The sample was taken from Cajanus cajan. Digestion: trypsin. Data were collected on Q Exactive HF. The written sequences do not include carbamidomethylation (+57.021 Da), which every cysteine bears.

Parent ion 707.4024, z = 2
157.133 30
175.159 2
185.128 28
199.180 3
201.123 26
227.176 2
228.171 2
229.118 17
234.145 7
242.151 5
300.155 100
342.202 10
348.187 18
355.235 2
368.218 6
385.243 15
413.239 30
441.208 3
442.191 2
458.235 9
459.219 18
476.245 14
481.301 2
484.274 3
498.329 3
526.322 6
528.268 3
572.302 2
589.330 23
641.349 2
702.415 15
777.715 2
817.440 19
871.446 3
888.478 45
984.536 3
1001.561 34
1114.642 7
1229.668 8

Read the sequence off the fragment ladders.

With a charge of 2+, the precursor at m/z 707.4024 amounts to 1412.790 Da as a neutral molecule.

Beginning at water plus a proton (19.018), read the y ions from the C-terminus:
y2 234.145: +215.127 = possibly K + S (order not shown)
y3 348.187: +114.042 = N
y4 476.245: +128.058 = Q
y5 589.330: +113.085 = L/I
y6 702.415: +113.085 = L/I
y7 817.440: +115.025 = D
y8 888.478: +71.038 = A
y9 1001.561: +113.083 = L/I
y10 1114.642: +113.081 = L/I
y11 1229.668: +115.026 = D
Step from the last y ion to MH+: 184.13 = possibly A + L/I (order not shown)

b series from the N-terminal end, starting value H+ (1.007):
b2 185.128: +184.121 = possibly A + L/I (order not shown)
b3 300.155: +115.027 = D
b4 413.239: +113.084 = L/I
b5 526.322: +113.083 = L/I

Combined: <184.121>DLLADLLQN<215.127>. These steps give only the mass of each gap. I and L are not distinguished.

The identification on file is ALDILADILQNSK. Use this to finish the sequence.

- AL: calculated 184.121, observed 184.121
- SK: calculated 215.127, observed 215.127
The peptide's calculated mass is 1412.787 Da.

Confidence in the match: secure
Explained peaks: 300.16 b(3) | 888.48 y(8) | 1001.56 y(9) | 413.24 b(4) | 157.13 a(2) | 185.13 b(2) | 201.12 internal LD-CO | 589.33 y(5) | 817.44 y(7) | 348.19 y(3) | 459.22 y(4)-NH3 | 229.12 internal LD | 702.42 y(6) | 385.24 a(4) | 476.25 y(4) | 342.20 internal LDI | 458.24 y(4)-H2O | 1229.67 y(11) | 1114.64 y(10) | 234.15 y(2) | 526.32 b(5) | 242.15 internal LQ | 498.33 a(5) | 871.45 y(8)-NH3 | 199.18 internal IL-CO | 984.54 y(9)-NH3 | 227.18 internal IL | 572.30 y(5)-NH3 | 355.24 internal ILQ